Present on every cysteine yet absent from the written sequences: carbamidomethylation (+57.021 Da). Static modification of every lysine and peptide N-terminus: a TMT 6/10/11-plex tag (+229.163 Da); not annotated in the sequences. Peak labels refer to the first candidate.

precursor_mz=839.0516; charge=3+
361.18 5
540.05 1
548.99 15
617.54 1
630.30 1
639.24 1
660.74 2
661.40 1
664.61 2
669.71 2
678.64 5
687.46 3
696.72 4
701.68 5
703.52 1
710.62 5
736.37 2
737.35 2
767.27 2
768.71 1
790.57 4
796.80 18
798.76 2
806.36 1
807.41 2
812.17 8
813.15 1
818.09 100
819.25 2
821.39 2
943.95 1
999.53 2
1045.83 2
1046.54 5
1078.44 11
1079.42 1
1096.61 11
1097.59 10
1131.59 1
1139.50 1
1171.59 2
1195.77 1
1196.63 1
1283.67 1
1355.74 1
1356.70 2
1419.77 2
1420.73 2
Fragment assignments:
361.18  y3
687.46  y7
999.53  y10
1096.61  y11
548.99  y11++
703.52  b5
790.57  b6
1419.77  b11
710.62  b11++
807.41  b13++
1420.73  b11 isotope
Ranking: {"GGLM[+15.9949]VSEM[+15.9949]ESHPPSQGPGDGER": 0.99}
Modifications: oxidation on M4 and oxidation on M8; Elemental formula: C99[13C]4H164N29[15N]O39S2; Monoisotopic mass: 2514.1318 Da; Explained intensity: 21%; Bonds covered: 7 of 21; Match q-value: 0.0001; Protein: Pre-mRNA-processing factor 40 homolog A (PRPF40A, O75400); Residues: 10-31; Order taken from the database: G1-V5, E7-H11, S14-Q15, G16-D19, G20-R22

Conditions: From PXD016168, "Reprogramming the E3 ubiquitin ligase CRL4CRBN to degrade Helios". Source species: Homo sapiens. Experimental condition: run type: fraction series; strain: Jurkat; material: cells; health: T-cell acute lymphoblastic leukemia cell line; time: 4 hours; tmt channels: vehicle (DMSO) x3, ALV1 1 µM, ALV2 1 µM; fraction: 12. enzyme=trypsin. Which instrument and fragmentation? Orbitrap Fusion Lumos and CID. Fragments were measured at unit resolution, so match them within 0.5 m/z.